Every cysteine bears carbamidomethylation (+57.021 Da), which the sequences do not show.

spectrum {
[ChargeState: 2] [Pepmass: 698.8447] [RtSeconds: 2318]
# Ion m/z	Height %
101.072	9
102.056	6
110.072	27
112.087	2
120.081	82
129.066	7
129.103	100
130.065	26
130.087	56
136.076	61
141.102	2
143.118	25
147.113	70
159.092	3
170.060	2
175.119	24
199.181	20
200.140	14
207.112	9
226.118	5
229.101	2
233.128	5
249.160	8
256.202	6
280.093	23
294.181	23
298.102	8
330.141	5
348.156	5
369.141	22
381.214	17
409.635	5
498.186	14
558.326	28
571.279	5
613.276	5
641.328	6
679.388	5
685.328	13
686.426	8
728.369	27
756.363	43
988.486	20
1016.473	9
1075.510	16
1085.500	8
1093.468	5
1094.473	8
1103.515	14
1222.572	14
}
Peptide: GDRIENAPYSFK, 99%
Modifications: none
Observed mass: 1395.675 Da
Marked peaks: 147.11 -> y1 +K, 294.18 -> y2 +F, 381.21 -> y3 +S, 641.33 -> y5 +PY, 571.28 -> b5, 685.33 -> b6 +N, 756.36 -> b7 +A, 1016.47 -> b9 +PY, 1103.52 -> b10 +S, 129.10 -> y1-H2O, 130.09 -> y1-NH3, 1085.50 -> b10-H2O, 728.37 -> a7, 988.49 -> a9, 348.16 -> PYS internal, 102.06 -> imm E, 112.09 -> imm R-NH3, 120.08 -> imm F, 136.08 -> imm Y

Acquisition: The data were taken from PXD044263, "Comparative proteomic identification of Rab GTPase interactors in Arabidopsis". organism=Arabidopsis thaliana. Sample conditions: strain: Col-0; material: roots; treatment: naphthyl acetic acid; dose: 5 µM; time: 3 days after treatment (17 days growth); medium: 0.3x Murashige and Skoog, 1% sucrose, liquid; extract: anti-GFP co-immunoprecipitation of crosslinked microsomes. Digestion: trypsin. The mass spectrometer was Q Exactive.